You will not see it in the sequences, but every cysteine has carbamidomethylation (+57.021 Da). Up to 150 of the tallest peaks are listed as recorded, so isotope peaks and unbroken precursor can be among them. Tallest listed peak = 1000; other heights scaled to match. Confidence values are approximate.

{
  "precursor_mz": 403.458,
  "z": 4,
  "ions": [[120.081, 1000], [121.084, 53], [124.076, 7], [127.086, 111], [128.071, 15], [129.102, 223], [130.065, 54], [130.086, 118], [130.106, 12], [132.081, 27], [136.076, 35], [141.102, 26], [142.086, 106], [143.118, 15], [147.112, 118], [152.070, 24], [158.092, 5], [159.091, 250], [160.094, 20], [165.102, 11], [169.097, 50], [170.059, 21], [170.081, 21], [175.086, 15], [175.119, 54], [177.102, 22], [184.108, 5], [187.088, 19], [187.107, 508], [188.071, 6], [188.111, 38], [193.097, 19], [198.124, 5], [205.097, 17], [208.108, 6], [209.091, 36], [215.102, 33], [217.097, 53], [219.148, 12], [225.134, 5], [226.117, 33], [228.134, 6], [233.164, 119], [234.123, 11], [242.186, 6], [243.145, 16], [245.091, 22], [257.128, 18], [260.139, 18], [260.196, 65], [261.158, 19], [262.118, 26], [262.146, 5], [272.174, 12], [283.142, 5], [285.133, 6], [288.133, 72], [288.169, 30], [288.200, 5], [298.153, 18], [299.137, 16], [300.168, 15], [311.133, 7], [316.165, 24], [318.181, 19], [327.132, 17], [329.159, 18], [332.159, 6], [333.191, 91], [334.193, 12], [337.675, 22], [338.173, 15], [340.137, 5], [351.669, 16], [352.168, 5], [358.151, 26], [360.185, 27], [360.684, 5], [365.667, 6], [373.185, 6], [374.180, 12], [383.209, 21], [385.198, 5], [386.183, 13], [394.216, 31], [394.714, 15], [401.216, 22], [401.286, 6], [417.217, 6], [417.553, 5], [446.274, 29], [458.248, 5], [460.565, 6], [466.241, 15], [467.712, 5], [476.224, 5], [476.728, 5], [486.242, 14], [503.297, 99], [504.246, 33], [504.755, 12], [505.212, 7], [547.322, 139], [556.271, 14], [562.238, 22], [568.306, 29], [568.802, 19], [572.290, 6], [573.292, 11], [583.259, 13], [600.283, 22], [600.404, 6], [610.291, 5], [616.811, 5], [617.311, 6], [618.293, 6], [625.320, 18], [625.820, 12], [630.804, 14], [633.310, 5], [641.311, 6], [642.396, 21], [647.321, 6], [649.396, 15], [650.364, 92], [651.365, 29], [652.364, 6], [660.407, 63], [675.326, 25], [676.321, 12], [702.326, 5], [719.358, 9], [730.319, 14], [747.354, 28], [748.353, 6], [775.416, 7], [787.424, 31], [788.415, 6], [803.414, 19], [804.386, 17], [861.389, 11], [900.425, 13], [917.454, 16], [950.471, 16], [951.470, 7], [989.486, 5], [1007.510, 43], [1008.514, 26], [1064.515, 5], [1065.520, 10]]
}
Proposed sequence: DVFNKGYHFGLWK - 0.99
PTMs: none | Chemical formula: C79H107N19O18 | Calculated monoisotopic mass: 1609.8041 Da | Bonds covered: 10 of 12 | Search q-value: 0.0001 | Protein: AAEL001872-PA (AaeL_AAEL001872, Q17K02) | Location: 15-27 | Protein's organism: Aedes aegypti | Measured neutral mass: 1609.803 Da | Stretches of unproven order: D1-V2, G6-Y7
Fragment assignments:
m/z 147.112: y1
m/z 333.191: y2
m/z 446.274: y3
m/z 503.297: y4
m/z 650.364: y5
m/z 787.424: y6
m/z 394.216: y6²⁺
m/z 1007.510: y8
m/z 568.306: y9²⁺
m/z 625.320: y10²⁺
m/z 417.217: y10³⁺
m/z 466.241: y11³⁺
m/z 215.102: b2
m/z 129.102: y1-H2O
m/z 130.086: y1-NH3
m/z 316.165: y2-NH3
m/z 616.811: y10-NH3²⁺
m/z 630.804: b11-H2O²⁺
m/z 187.107: a2
m/z 177.102: internal FG-CO
m/z 205.097: internal FG
m/z 234.123: internal FN-CO
m/z 243.145: internal NK
m/z 262.118: internal FN
m/z 272.174: internal LW-CO
m/z 285.133: internal HF
m/z 300.168: internal LW
m/z 318.181: internal FGL
m/z 358.151: internal GYH
m/z 486.242: internal KGYH
m/z 120.081: immonium F
m/z 136.076: immonium Y
m/z 159.091: immonium W
m/z 121.084: immonium F M+1
m/z 130.106: y1-H2O M+1
m/z 160.094: immonium W M+1
m/z 188.111: a2 M+1
m/z 334.193: y2 M+1
m/z 417.553: y10³⁺ M+1
m/z 617.311: y10-NH3²⁺ M+1
m/z 625.820: y10²⁺ M+1
m/z 651.365: y5 M+1
m/z 652.364: y5 M+2
m/z 1008.514: y8 M+1

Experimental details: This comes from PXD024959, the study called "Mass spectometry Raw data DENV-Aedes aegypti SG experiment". Species listed for the study: Aedes aegypti and Dengue virus. DENV2 virions grown in C6/36 cells, sucrose-gradient purified, incubated 1 h at 30 °C with or without salivary gland extract, re-purified, heat inactivated, precipitated, trypsin digested; LC-MS/MS on Orbitrap; Mascot/Scaffold search. Proteolysis: trypsin.